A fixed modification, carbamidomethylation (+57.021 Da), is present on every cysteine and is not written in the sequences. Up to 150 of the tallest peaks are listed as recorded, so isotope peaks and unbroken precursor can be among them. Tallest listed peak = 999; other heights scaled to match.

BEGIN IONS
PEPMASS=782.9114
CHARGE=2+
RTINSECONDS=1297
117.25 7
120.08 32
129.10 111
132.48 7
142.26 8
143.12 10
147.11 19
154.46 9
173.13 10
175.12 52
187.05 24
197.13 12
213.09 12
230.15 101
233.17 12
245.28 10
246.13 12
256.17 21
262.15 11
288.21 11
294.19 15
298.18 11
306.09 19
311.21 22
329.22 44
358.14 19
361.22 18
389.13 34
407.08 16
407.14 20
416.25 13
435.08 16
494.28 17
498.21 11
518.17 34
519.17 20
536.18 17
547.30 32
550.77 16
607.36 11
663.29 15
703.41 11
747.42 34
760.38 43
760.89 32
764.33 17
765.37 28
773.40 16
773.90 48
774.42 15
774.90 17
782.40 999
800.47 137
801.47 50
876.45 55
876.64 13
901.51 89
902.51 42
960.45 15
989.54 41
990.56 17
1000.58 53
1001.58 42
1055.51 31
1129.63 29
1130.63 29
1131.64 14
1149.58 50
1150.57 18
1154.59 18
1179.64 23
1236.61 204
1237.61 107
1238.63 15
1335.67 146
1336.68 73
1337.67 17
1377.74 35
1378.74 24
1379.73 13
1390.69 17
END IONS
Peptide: TKVSCLETVWVSR (confidence 0.99)
Explained intensity: 28%
Bonds covered: 10 of 12
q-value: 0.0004
Protein match: ATP-dependent RNA helicase DHX30 (DHX30, Q7L2E3)
Residues: 761-773
Organism: Homo sapiens
Order not shown by the fragments: T1-K2, T8-V9
Fragment annotation: y1 (175.12) | y2 (262.15) | y3 (361.22) | y4 (547.30) | y6 (747.42) | y7 (876.45) | y8 (989.54) | y9 (1149.58) | y10 (1236.61) | y11 (1335.67) | b2 (230.15) | b3 (329.22) | b4 (416.25) | b3-18 (311.21) | y10 M+1 (1237.61) | y11 M+1 (1336.68)
Likely co-fragmented peptide: MGFTEVTPVTGASLR (2+), giving y7 (703.41) | y8 (800.47) | y9 (901.51) | y10 (1000.58) | y11 (1129.63) | y13 (1377.74)

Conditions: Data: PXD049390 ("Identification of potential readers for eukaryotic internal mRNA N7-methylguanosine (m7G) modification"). Sampled organism(s): Homo sapiens. Recorded for this sample: strain: HepG2; material: cell lysate; extract: biotinylated RNA probe streptavidin pull-down; fraction: gel band 03. Proteolytic enzyme: trypsin. Instrument used: Orbitrap Fusion Lumos.